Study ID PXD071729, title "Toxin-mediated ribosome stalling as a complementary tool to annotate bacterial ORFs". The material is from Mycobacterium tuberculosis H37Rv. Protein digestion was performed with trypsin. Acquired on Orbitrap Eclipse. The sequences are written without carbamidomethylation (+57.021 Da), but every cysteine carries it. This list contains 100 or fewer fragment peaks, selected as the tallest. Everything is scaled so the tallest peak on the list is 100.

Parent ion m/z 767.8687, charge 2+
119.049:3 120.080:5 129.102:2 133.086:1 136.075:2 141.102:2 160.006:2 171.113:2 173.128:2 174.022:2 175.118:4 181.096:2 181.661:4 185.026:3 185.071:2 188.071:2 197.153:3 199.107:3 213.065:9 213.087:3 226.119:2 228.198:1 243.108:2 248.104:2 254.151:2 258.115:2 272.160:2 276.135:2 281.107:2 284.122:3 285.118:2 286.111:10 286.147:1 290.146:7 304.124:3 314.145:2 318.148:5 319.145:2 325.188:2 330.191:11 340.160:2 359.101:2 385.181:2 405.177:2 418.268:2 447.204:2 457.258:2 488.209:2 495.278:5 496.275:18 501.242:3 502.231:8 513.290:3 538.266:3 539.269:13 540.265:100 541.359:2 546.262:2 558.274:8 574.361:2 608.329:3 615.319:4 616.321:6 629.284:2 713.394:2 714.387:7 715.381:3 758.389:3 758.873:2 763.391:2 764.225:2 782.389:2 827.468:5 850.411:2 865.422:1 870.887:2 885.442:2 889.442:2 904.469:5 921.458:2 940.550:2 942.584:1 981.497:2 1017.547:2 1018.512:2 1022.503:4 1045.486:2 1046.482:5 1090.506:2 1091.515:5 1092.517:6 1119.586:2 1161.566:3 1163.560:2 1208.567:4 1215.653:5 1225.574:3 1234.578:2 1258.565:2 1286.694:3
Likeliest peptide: GTPAGETASFPTGWR
Assignment confidence: 90%
PTMs: none; Chemical formula: C68H99N19O22; Precursor error: +1.1 ppm; Intensity explained: 9%; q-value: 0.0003; Protein: Transmembrane protein (Rv3686c, O69654); Taxon: Mycobacterium tuberculosis; Precursor neutral mass: 1533.723 Da; Order not shown by the fragments: G1-A4, G5-E6, P11-W14
Marked peaks: 120.080 (imm F), 175.118 (y1), 502.231 (y4-17), 616.321 (y5), 758.873 (parent-18^2), 763.391 (y6), 850.411 (y7), 921.458 (y8), 1022.503 (y9), 1208.567 (y11)